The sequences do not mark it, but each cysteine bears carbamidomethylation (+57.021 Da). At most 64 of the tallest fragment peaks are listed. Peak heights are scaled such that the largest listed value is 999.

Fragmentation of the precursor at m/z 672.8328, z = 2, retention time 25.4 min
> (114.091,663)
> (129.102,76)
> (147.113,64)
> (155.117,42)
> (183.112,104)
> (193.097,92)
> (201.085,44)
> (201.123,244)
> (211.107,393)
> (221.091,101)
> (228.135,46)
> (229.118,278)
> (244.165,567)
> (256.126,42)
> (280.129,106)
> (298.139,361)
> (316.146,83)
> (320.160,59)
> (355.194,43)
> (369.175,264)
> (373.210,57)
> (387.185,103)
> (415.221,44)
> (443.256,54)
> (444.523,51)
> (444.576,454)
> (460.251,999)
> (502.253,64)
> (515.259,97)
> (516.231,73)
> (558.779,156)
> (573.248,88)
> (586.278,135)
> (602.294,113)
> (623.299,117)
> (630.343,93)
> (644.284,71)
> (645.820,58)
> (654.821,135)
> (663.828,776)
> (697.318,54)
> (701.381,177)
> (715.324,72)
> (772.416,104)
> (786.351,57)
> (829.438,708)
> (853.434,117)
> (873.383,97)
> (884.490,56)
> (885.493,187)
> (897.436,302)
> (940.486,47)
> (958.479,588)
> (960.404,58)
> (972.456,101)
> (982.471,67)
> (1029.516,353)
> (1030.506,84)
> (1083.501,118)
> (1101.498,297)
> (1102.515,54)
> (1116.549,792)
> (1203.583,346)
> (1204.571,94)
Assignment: [Acetyl]-VSSAEGAAKEEPK
Estimated confidence: high, 99%
Also possible: nothing close
Modifications: acetylation on the N-terminus
Chemical formula: C56H93N15O23
Monoisotopic mass: 1343.6569 Da
Bonds covered: 12 of 12
Order not fixed by the main ion series: none
Ions assigned: 1116.549 y11, 663.828 precursor-18^2, 829.438 y8, 114.091 a1, 958.479 y9, 244.165 y2, 211.107 b2-18, 298.139 b3-18, 1029.516 y10, 1203.583 y12, 1101.498 b11, 229.118 b2, 369.175 b4-18, 201.123 a2, 701.381 y6, 558.779 y11^2, 1083.501 b11-18, 602.294 y12^2, 772.416 y7, 387.185 b4, 972.456 b10, 515.259 y10^2, 630.343 y5, 573.248 b6, 316.146 b3, 129.102 y1-18, 516.231 b5, 715.324 b8, 644.284 b7, 502.253 y4, 147.113 y1, 373.210 y3, 697.318 b8-18, 415.221 y8^2, 201.085 int AE, 355.194 y3-18

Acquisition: Origin (species): Homo sapiens. Proteolysis: trypsin. Method used for fragmentation: HCD.